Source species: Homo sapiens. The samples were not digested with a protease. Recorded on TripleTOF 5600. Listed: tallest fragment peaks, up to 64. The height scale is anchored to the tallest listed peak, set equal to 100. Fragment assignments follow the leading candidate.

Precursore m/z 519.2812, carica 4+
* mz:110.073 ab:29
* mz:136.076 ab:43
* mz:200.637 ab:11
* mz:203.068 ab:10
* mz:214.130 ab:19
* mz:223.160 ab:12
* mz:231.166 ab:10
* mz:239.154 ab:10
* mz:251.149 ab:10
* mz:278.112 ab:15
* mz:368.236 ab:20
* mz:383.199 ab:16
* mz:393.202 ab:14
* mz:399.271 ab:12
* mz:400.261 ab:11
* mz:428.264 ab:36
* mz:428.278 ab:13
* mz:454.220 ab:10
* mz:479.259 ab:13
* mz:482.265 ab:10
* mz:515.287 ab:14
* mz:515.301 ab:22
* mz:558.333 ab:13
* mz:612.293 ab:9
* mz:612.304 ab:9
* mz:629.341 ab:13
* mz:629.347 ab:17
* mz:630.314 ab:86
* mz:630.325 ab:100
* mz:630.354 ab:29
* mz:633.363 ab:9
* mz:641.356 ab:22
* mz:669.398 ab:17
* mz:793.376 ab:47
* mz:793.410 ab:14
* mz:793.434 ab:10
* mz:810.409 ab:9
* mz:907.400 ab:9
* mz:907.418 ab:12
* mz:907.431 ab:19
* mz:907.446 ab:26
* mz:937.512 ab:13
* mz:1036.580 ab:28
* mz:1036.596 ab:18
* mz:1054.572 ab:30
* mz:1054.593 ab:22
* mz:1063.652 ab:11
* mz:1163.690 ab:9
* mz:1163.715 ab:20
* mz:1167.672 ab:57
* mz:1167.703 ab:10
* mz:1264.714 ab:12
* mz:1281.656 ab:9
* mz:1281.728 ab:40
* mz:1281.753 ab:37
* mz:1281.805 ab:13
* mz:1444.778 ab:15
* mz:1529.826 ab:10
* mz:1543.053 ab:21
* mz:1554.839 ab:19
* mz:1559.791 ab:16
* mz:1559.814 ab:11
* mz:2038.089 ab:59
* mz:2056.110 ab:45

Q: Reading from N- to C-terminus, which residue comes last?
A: That is valine (V).

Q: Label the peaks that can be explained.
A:
- 231.166: y2
- 368.236: y3
- 669.398: y6
- 1054.593: y9
- 1167.672: y10
- 1281.728: y11
- 641.356: y11^2
- 1444.778: y12
- 482.265: y12^3
- 1559.814: y13
- 214.130: b2
- 428.264: b4
- 515.287: b5
- 630.325: b6
- 793.376: b7
- 907.431: b8
- 454.220: b8^2
- 1036.580: y9-H2O
- 1264.714: y11-NH3
- 612.304: b6-H2O
- 203.068: internal SD
- 251.149: internal LH
- 278.112: internal YN
- 110.073: imm. H
- 136.076: imm. Y

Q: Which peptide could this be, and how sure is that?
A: GRTLSDYNIQKESTLHLV
ID confidence: near certain

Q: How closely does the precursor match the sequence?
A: The calculated m/z is 519.2786, so the error is +4.9 ppm.

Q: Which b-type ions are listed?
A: b2, b4, b5, b6, b7 and b8.

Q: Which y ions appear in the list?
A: y2, y3, y6, y9, y10, y11, y12 and y13.